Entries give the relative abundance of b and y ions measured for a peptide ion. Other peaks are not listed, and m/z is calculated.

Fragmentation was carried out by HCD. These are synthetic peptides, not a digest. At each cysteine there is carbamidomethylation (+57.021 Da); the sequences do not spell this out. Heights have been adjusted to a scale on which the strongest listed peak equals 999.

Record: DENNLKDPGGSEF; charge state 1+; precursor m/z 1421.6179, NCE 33
(245.077 m/z, 184) "b2"
(359.120 m/z, 197) "b3"
(473.163 m/z, 815) "b4"
(586.247 m/z, 592) "b5"
(593.257 m/z, 710) "y6"
(708.284 m/z, 118) "y7"
(714.342 m/z, 79) "b6"
(829.369 m/z, 999) "b7"
(836.378 m/z, 210) "y8"
(926.421 m/z, 26) "b8"
(949.463 m/z, 26) "y9"

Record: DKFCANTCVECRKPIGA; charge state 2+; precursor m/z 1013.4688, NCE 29
(244.129 m/z, 280) "b2"
(357.213 m/z, 599) "y4"
(391.198 m/z, 270) "b3"
(485.308 m/z, 220) "y5"
(551.228 m/z, 120) "b4"
(622.265 m/z, 240) "b5"
(641.409 m/z, 120) "y6"
(801.440 m/z, 400) "y7"
(818.374 m/z, 589) "y14^2+"
(835.366 m/z, 869) "b13^2+"
(883.892 m/z, 170) "b14^2+"
(891.908 m/z, 819) "y15^2+"
(930.483 m/z, 440) "y8"
(940.434 m/z, 999) "b15^2+"
(955.955 m/z, 779) "y16^2+"
(968.945 m/z, 320) "b16^2+"
(1029.551 m/z, 280) "y9"
(1189.582 m/z, 290) "y10"
(1225.498 m/z, 150) "b10"
(1290.629 m/z, 320) "y11"
(1404.672 m/z, 280) "y12"
(1475.709 m/z, 220) "y13"

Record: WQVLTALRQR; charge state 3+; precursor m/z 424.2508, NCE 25
(175.119 m/z, 11) "y1"
(315.145 m/z, 80) "b2"
(372.727 m/z, 34) "y6^2+"
(429.269 m/z, 207) "y7^2+"
(478.804 m/z, 999) "y8^2+"
(542.833 m/z, 620) "y9^2+"

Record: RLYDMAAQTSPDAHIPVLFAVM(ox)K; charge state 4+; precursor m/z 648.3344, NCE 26
(147.113 m/z, 28) "y1"
(294.148 m/z, 69) "y2"
(306.165 m/z, 14) "y5^2+"
(340.165 m/z, 28) "b5^2+"
(375.684 m/z, 208) "b6^2+"
(393.217 m/z, 28) "y3"
(411.202 m/z, 208) "b7^2+"
(433.256 m/z, 14) "b3"
(460.767 m/z, 291) "y8^2+"
(464.254 m/z, 55) "y4"
(475.232 m/z, 42) "b8^2+"
(485.267 m/z, 42) "y13^3+"
(525.755 m/z, 111) "b9^2+"
(548.283 m/z, 264) "b4"
(590.647 m/z, 14) "y16^3+"
(611.322 m/z, 125) "y5"
(621.357 m/z, 69) "y11^2+"
(678.871 m/z, 14) "y12^2+"
(679.323 m/z, 458) "b5"
(724.406 m/z, 139) "y6"
(727.397 m/z, 597) "y13^2+"
(750.360 m/z, 999) "b6"
(766.396 m/z, 28) "b21^3+"
(770.913 m/z, 402) "y14^2+"
(779.359 m/z, 42) "b14^2+"
(821.437 m/z, 943) "y15^2+"
(835.901 m/z, 55) "b15^2+"
(885.466 m/z, 180) "y16^2+"
(920.527 m/z, 541) "y8"
(920.985 m/z, 111) "y17^2+"
(933.962 m/z, 28) "b17^2+"
(949.456 m/z, 153) "b8"
(990.504 m/z, 14) "b18^2+"
(1050.504 m/z, 28) "b9"
(1137.536 m/z, 28) "b10"
(1170.670 m/z, 28) "y10"

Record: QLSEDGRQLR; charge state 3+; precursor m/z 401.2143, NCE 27
(175.119 m/z, 50) "y1"
(315.196 m/z, 460) "y5^2+"
(372.709 m/z, 290) "y6^2+"
(437.230 m/z, 170) "y7^2+"
(480.746 m/z, 999) "y8^2+"
(514.262 m/z, 10) "b9^2+"
(537.289 m/z, 100) "y9^2+"
(786.374 m/z, 10) "b7"

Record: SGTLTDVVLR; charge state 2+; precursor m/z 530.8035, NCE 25
(145.061 m/z, 30) "b2"
(175.119 m/z, 50) "y1"
(246.108 m/z, 270) "b3"
(288.203 m/z, 70) "y2"
(359.193 m/z, 60) "b4"
(387.271 m/z, 100) "y3"
(408.253 m/z, 40) "y7^2+"
(458.777 m/z, 50) "y8^2+"
(460.240 m/z, 40) "b5"
(486.340 m/z, 100) "y4"
(575.267 m/z, 20) "b6"
(601.367 m/z, 350) "y5"
(674.336 m/z, 20) "b7"
(702.414 m/z, 999) "y6"
(815.499 m/z, 320) "y7"
(916.546 m/z, 40) "y8"

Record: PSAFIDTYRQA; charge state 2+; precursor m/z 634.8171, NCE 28
(185.092 m/z, 420) "b2"
(218.114 m/z, 50) "y2"
(256.129 m/z, 589) "b3"
(374.215 m/z, 100) "y3"
(403.198 m/z, 609) "b4"
(507.256 m/z, 30) "y8^2+"
(516.282 m/z, 200) "b5"
(526.264 m/z, 60) "b9^2+"
(537.278 m/z, 130) "y4"
(586.291 m/z, 10) "y10^2+"
(590.293 m/z, 130) "b10^2+"
(631.309 m/z, 140) "b6"
(638.326 m/z, 410) "y5"
(732.356 m/z, 20) "b7"
(753.353 m/z, 999) "y6"
(866.437 m/z, 719) "y7"
(1013.505 m/z, 490) "y8"
(1051.521 m/z, 40) "b9"
(1084.542 m/z, 490) "y9"
(1171.574 m/z, 440) "y10"